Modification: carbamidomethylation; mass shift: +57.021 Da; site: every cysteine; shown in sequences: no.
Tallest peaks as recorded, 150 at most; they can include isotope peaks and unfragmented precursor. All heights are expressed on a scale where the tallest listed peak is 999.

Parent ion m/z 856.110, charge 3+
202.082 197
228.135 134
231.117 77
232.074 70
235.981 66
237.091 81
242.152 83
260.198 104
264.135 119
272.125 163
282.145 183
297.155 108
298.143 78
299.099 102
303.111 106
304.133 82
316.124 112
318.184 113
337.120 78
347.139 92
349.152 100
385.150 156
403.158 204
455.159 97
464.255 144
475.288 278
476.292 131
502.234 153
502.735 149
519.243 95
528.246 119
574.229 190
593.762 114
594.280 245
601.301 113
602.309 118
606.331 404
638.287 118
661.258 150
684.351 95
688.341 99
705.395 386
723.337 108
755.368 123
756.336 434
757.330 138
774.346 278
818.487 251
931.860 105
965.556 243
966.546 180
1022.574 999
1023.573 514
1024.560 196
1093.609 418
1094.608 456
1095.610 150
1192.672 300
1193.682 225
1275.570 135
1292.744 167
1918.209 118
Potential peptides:
1. DGVCAASLPTTMAVVAGFLVMNTLK [99%]
Chemical formula: C112H188N28O34S3
Intensity explained: 63%
Bond coverage: 14 of 24
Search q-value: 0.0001
Peak annotations: 228.135: int(VAG) | 231.117: int(VM) | 232.074: int(CA) | 260.198: y2 | 272.125: b3 | 303.111: int(CAA) | 304.133: int(TMA) | 318.184: int(GFL) | 347.139: int(MNT) | 475.288: y4 | 476.292: y4 isotope | 502.234: int(PTTMA) | 574.229: b6 | 601.301: int(PTTMAV) | 606.331: y5 | 661.258: b7 | 705.395: y6 | 756.336: b8-H2O | 774.346: b8 | 818.487: y7 | 965.556: y8 | 1022.574: y9 | 1023.573: y9 isotope | 1093.609: y10 | 1094.608: y10 isotope | 1095.610: y10 2nd isotope | 1192.672: y11 | 1193.682: y11 isotope | 1275.570: b13

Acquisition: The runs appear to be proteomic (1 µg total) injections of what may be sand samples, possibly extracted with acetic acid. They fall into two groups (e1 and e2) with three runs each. Digestion was done with trypsin. Note that fragmentation was by HCD.